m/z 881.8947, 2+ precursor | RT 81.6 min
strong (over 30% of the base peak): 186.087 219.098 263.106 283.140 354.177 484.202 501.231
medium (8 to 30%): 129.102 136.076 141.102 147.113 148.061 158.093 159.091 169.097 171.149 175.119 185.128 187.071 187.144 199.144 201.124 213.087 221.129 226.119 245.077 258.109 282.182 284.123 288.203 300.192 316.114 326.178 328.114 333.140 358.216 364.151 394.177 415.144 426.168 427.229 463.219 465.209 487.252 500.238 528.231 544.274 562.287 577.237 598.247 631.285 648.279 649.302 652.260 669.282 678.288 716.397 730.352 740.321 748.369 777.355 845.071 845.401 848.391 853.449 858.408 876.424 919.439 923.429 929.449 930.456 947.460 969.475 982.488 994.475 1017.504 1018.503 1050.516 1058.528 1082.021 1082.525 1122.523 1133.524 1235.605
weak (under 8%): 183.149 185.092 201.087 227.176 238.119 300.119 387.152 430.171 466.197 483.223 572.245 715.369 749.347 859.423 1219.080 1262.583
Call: VVTFDWQAADEPANAE
Confidence in the match: 99%
Alternatives: nothing close
Formula: C78H111N19O28 | Calculated monoisotopic mass: 1761.7846 Da | Share of listed intensity explained: 43% | Observed mass: 1761.775 Da
Peak annotations:
y1	148.061
imm W	159.091
a2	171.149
b2	199.144
y2-H2O	201.087
y2	219.098
internal-AAD	258.109
b3-H2O	282.182
internal-PAN	283.140
b3	300.192
y3-NH3	316.114
y3	333.140
internal-PANA	354.177
internal-TFD	364.151
y4-NH3	387.152
internal-DWQ	430.171
internal-VTFD	463.219
y5-H2O	483.223
y5-NH3	484.202
y5	501.231
b5-H2O	544.274
b5	562.287
internal-FDWQ	577.237
b6-H2O	730.352
b6	748.369
b7-H2O	858.408
b7	876.424
b8-H2O	929.449
b8-H2O M+1	930.456
b8	947.460
b9	1018.503
b10	1133.524

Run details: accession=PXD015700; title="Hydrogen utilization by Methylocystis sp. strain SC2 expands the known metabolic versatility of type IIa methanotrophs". The sample was sourced from Methylocystis hydrogenophila. Recorded for this sample: strain: SC2; material: cells. For digestion, trypsin was used. The mass spectrometer used for acquisition was Q Exactive.